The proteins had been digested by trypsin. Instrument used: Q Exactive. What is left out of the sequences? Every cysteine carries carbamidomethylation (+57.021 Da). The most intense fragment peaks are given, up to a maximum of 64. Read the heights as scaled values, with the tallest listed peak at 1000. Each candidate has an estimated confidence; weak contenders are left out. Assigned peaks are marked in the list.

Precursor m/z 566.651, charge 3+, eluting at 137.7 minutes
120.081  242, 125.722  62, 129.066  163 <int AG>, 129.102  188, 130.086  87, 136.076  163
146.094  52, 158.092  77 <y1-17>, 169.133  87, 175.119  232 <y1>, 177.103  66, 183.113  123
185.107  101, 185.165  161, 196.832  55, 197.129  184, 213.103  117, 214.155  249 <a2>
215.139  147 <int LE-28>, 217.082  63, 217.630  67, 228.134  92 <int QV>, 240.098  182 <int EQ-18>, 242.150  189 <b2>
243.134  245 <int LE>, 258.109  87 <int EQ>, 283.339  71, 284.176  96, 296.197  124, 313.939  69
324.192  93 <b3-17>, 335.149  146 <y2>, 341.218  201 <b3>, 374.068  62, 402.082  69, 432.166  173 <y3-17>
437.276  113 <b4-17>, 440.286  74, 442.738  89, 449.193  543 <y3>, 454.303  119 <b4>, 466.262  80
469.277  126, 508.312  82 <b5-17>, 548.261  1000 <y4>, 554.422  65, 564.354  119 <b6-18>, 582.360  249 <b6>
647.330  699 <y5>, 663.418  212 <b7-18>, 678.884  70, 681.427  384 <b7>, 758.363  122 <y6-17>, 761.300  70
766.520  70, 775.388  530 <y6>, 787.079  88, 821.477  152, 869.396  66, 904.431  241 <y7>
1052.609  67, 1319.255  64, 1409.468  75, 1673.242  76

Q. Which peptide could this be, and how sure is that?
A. QIVLAGVLEQVVNCR - 99%

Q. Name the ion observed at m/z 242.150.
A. m/z 242.150 corresponds to b2, i.e. the first 2 residues (QI), charge 1+.